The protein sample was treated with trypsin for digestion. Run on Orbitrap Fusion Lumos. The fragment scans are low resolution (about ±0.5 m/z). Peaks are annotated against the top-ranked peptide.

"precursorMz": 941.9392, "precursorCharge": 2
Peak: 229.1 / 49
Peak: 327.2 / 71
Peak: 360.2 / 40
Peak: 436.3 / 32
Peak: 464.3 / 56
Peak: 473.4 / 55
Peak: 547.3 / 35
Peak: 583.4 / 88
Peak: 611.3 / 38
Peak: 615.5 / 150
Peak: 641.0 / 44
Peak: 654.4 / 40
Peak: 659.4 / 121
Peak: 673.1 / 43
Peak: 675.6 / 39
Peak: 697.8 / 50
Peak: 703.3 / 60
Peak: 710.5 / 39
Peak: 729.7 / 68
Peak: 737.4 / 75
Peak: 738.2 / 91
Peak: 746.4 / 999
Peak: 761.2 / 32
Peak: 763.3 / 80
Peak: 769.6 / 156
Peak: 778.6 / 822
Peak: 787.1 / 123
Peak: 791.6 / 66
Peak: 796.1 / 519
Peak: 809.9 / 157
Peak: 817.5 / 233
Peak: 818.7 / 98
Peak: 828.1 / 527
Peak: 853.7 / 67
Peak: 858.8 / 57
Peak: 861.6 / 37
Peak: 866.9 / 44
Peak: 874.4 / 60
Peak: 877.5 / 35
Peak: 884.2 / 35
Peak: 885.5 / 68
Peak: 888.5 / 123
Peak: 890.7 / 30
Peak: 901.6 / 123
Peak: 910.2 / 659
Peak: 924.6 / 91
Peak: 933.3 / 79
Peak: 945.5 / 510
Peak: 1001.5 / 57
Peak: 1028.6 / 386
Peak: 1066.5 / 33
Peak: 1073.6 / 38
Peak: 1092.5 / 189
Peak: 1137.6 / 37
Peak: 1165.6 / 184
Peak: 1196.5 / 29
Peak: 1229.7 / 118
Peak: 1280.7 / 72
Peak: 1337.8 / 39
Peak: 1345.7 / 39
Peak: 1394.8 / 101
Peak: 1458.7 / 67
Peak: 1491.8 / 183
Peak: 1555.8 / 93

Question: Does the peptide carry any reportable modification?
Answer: Yes; oxidation on M8.

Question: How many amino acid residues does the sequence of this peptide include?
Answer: Its length is 18 residues.

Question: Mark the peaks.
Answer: 229.1 is b2, 360.2 is y3, 464.3 is y10-18^2, 473.4 is y4, 615.5 is y12^2, 654.4 is b6, 659.4 is y6, 673.1 is y13^2, 746.4 is y7, 763.3 is a7, 769.6 is y15-18^2, 778.6 is y15^2, 791.6 is b7, 817.5 is y8, 818.7 is y8 M+1, 828.1 is y16^2, 885.5 is y17^2, 888.5 is y9, 945.5 is y10, 1066.5 is b10, 1092.5 is y11, 1137.6 is b11, 1196.5 is a12, 1229.7 is y12, 1458.7 is y14, 1555.8 is y15

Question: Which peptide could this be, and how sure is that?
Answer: {"IDVPNDHM[Oxidation]GAASGEIQGR": "99%"}

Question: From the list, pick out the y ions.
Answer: y3, y4, y6, y7, y8, y9, y10, y11, y12, y13, y14, y15, y16 and y17.